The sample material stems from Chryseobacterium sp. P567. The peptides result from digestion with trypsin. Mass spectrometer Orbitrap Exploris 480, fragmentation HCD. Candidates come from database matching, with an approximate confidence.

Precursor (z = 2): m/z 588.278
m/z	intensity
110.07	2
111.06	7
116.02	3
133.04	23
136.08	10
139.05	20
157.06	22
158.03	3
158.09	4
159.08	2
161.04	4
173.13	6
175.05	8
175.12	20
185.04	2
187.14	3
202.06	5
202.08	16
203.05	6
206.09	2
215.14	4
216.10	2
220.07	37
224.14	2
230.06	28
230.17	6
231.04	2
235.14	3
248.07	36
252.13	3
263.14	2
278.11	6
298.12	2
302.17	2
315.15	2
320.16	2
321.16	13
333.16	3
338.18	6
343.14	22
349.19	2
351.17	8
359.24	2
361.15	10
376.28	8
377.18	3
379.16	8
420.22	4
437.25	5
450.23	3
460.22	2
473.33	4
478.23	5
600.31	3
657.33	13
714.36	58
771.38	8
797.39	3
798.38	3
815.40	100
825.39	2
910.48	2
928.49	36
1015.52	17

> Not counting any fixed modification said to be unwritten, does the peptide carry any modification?
Yes. Modification entry: carbamidomethylation on C1.

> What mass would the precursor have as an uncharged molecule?
In daltons, 1174.541, from (m/z − 1.00728) × 2.

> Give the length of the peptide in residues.
Number of residues: 10.

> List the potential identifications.
C[Carbamidomethyl]SITGGYVYR
Estimated probability: 0.99
Other candidates: none found

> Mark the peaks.
133.04 a(1); 136.08 immonium Y; 158.09 y(1)-NH3; 159.08 int. TG; 175.12 y(1); 187.14 int. IT-CO; 215.14 int. IT; 216.10 int. TGG; 220.07 a(2); 230.06 b(2)-H2O; 235.14 int. YV-CO; 248.07 b(2); 263.14 int. YV; 278.11 int. GGY; 302.17 int. SIT; 320.16 int. GYV; 321.16 y(2)-NH3; 333.16 a(3); 338.18 y(2); 343.14 b(3)-H2O; 361.15 b(3); 377.18 int. GGYV; 379.16 int. TGGY; 420.22 y(3)-NH3; 437.25 y(3); 600.31 y(4); 657.33 y(5); 714.36 y(6); 797.39 y(7)-H2O; 798.38 y(7)-NH3; 815.40 y(7); 910.48 y(8)-H2O; 928.49 y(8); 1015.52 y(9)

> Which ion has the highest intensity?
The m/z 815.40 peak is y(7), meaning the last 7 residues (TGGYVYR), charge 1+.

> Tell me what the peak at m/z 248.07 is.
m/z 248.07 is b(2): the first 2 residues (CS), charge 1+.

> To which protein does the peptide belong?
Cadherin (AOB46_05770, A0A0N0ZWU4, Chryseobacterium indologenes), residues 292 to 301 (shared; other genes: 5).